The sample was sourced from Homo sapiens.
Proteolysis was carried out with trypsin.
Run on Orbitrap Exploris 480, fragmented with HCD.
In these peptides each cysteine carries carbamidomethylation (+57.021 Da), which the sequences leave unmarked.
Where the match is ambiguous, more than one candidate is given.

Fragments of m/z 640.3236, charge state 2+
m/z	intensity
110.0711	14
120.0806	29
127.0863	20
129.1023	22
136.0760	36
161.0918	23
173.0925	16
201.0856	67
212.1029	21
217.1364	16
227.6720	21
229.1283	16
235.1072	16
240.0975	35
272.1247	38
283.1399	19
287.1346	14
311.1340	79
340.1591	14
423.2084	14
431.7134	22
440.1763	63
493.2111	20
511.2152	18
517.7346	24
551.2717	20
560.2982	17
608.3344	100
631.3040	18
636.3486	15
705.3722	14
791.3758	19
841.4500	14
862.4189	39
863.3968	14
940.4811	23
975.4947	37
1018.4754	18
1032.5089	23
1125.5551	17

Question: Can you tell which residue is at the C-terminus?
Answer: A, that is, alanine.

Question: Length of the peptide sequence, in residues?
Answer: Length: 15 residues.

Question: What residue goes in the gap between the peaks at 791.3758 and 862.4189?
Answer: Taking the difference yields 71.0431, in agreement with alanine (A), residue mass 71.0371.

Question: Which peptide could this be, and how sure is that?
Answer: GPGQGSGHLAIGSAA
Match probability: 99%

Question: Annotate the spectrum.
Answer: [(161.0918, "y(2)"), (940.4811, "y(11)"), (1125.5551, "y(13)"), (212.1029, "b(3)"), (340.1591, "b(4)"), (791.3758, "b(9)"), (862.4189, "b(10)"), (431.7134, "b(10)++"), (975.4947, "b(11)"), (1032.5089, "b(12)"), (287.1346, "y(4)-H2O"), (551.2717, "b(13)-H2O++"), (127.0863, "a(2)"), (283.1399, "int. PGQ"), (110.0711, "immonium H")]